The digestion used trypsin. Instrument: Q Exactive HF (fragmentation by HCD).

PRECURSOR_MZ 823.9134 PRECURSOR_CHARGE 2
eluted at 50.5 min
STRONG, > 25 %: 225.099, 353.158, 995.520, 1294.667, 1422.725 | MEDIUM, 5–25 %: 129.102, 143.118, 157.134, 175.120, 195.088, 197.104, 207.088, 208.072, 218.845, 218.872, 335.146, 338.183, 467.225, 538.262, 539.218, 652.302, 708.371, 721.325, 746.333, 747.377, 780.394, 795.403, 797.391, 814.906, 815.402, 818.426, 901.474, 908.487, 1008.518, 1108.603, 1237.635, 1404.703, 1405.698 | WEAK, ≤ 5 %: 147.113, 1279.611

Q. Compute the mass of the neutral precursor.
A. 1645.812 Da, the result of (m/z minus 1.00728) times 2.

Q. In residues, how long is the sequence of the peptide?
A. It contains 15 residues.

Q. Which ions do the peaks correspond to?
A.
- y1+, 175.120
- y2+, 338.183
- y3+, 467.225
- y4+, 538.262
- y6+, 708.371
- y7+, 795.403
- y8+, 908.487
- y9+, 995.520
- y10+, 1108.603
- y11+, 1237.635
- y12+, 1294.667
- y13+, 1422.725
- y14++, 780.394
- b2+, 225.099
- b3+, 353.158
- b5+, 539.218
- b6+, 652.302
- y13-H2O+, 1404.703
- y13-NH3+, 1405.698
- b2-H2O+, 207.088
- b3-H2O+, 335.146
- b7-H2O+, 721.325
- a2+, 197.104
- precursor-H2O++, 814.906
- precursor-NH3++, 815.402

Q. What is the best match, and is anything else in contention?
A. SHQGELSLSGIAEYR (prob. 99%)

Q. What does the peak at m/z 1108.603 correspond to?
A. m/z 1108.603 corresponds to y10+, i.e. the last 10 residues (LSLSGIAEYR), charge 1+.

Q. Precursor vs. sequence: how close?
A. Since the calculated m/z is 823.9103, the error works out to +3.8 ppm.

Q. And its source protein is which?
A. Protein Obscurin (Obsc, A8DYP0), residues 1898 to 1912.